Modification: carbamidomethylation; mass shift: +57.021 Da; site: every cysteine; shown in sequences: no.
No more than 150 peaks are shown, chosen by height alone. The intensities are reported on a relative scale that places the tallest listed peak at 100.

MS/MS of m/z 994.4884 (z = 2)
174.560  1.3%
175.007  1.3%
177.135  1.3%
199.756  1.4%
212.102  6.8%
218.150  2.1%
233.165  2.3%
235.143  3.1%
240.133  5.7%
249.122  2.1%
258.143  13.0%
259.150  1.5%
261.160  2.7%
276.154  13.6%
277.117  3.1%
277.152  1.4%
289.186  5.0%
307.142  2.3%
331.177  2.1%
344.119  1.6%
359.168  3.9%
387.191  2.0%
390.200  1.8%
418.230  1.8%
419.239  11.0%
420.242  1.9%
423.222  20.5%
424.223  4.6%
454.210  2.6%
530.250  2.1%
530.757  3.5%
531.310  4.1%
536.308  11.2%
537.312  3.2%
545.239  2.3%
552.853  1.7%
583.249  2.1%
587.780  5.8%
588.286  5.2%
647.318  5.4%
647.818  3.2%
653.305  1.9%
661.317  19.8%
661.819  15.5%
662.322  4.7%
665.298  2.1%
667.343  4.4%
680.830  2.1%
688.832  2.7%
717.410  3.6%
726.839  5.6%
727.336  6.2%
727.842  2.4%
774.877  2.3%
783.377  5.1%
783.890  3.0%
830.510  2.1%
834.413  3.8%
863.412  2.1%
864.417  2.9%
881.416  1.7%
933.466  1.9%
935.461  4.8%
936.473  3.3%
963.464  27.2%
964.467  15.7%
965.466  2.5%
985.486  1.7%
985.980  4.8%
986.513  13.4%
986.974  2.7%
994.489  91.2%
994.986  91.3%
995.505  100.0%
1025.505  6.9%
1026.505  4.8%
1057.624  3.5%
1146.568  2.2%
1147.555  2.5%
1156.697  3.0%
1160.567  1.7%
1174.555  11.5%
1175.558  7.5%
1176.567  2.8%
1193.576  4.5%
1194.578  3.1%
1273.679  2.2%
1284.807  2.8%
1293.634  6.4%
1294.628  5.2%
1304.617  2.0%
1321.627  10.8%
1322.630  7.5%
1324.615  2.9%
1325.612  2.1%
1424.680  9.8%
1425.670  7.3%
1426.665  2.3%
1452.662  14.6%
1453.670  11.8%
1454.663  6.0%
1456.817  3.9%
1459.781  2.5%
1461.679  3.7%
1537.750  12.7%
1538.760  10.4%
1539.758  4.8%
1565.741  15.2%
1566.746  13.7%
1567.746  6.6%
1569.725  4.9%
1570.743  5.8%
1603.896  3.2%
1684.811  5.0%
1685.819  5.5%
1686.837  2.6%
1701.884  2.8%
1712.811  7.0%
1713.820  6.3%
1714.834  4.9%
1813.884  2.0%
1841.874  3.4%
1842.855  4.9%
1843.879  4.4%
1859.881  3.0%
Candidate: YVRPGGGFEPNFMLFEK (99%)
Formula: C94H134N22O24S
Calculated monoisotopic mass: 1986.9662 Da
Share of listed intensity explained: 69%
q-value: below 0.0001
Protein match: Glutathione peroxidase 1 (GPX1, P07203)
Residues the ladder does not order: Y1-V2, P4-F8
Annotated peaks: y2 at 276.154 | y3 at 423.222 | y4 at 536.308 | y5 at 667.343 | y8 at 1025.505 | y14 at 1569.725 | y15++ at 863.412 | b3 at 419.239 | b8 at 834.413 | b9 at 963.464 | b10++ at 530.757 | b11 at 1174.555 | b11++ at 587.780 | b12 at 1321.627 | b12++ at 661.317 | b13 at 1452.662 | b13++ at 726.839 | b14 at 1565.741 | b14++ at 783.377 | b15 at 1712.811 | b16 at 1841.874 | y2-H2O at 258.143 | b12-NH3 at 1304.617 | b14-NH3++ at 774.877 | a2 at 235.143 | a9 at 935.461 | a11 at 1146.568 | a12 at 1293.634 | a14 at 1537.750 | a15 at 1684.811 | p-H2O++ at 985.486 | p-NH3++ at 985.980 | p++ at 994.489 | internal PN at 212.102 | internal LF-CO at 233.165 | internal FE-CO at 249.122 | internal LF at 261.160 | internal FE at 277.117 | internal PNF at 359.168 | internal LFE at 390.200 | b3 isotope at 420.242 | y3 isotope at 424.223 | y4 isotope at 537.312 | b11++ isotope at 588.286 | b12++ isotope at 661.819 | b12++ 2nd isotope at 662.322 | b13++ isotope at 727.336 | b13++ 2nd isotope at 727.842 | b9 isotope at 964.467 | b9 2nd isotope at 965.466 | p++ isotope at 994.986 | y8 isotope at 1026.505 | b11 isotope at 1175.558 | b11 2nd isotope at 1176.567 | a12 isotope at 1294.628 | b12 isotope at 1322.630 | b13 isotope at 1453.670 | b13 2nd isotope at 1454.663 | a14 isotope at 1538.760 | a14 2nd isotope at 1539.758 | b14 isotope at 1566.746 | b14 2nd isotope at 1567.746 | a15 isotope at 1685.819 | b15 isotope at 1713.820 | b15 2nd isotope at 1714.834

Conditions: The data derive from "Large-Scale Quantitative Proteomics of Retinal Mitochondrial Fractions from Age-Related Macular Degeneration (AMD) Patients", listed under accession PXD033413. The sample derives from Homo sapiens. Experimental condition: material: retinal pigment epithelium, organelle-enriched fraction; clinical group: early AMD (Minnesota Grading System stage 2). The digest was prepared with trypsin. The instrument was Orbitrap Fusion Lumos.